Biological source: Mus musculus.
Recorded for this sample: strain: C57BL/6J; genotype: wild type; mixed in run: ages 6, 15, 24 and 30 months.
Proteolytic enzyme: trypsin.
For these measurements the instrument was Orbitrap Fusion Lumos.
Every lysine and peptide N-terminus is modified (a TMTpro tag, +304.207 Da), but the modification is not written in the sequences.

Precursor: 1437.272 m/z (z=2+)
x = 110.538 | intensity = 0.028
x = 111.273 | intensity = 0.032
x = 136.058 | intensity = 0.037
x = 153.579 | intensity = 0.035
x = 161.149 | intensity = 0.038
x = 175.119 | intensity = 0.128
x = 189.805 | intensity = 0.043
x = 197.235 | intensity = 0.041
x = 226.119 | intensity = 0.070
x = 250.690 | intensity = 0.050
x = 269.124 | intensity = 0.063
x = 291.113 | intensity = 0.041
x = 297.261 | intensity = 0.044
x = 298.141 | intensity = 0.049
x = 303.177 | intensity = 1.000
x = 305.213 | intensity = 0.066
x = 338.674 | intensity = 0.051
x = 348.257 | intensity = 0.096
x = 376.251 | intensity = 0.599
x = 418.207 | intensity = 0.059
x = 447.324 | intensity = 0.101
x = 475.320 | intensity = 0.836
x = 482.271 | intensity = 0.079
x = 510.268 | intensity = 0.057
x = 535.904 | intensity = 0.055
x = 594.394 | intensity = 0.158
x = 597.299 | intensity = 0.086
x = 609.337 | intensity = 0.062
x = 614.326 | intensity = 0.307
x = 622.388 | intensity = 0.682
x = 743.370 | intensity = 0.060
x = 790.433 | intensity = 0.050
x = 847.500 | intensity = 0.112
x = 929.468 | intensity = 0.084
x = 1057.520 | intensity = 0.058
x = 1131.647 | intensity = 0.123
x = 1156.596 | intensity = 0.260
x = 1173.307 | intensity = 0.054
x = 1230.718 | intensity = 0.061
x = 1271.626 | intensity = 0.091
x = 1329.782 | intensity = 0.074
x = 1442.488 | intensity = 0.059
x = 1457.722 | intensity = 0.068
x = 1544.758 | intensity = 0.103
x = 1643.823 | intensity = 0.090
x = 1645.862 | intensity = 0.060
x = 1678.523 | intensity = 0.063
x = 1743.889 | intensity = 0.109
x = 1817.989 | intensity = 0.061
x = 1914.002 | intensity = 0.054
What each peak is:
y1 +R: 175.119
y2 +Q: 303.177
y3 +D: 418.207
y5 +PV: 614.326
y6 +E: 743.370
y8 +SV: 929.468
y9 +Q: 1057.520
y10 +V: 1156.596
y11 +D: 1271.626
y13 +SV: 1457.722
y14 +S: 1544.758
y15 +V: 1643.823
b1 +A: 376.251
b2 +V: 475.320
b3 +F: 622.388
b5 +PQ: 847.500
b8 +NGL: 1131.647
b9 +V: 1230.718
b10 +V: 1329.782
y5-NH3: 597.299
a1: 348.257
a2: 447.324
a3: 594.394
int. PQ: 226.119
int. PQNGL: 510.268
int. PQNGLV: 609.337
intact tag: 305.213
Call: AVFPQNGLVVSSVDVQSVEPVDQR, probability 99%
Modifications: only the fixed ones | Theoretical neutral mass: 2872.5255 Da | Matched intensity: 82% | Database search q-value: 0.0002 | Species: Mus musculus | Observed mass: 2872.529 Da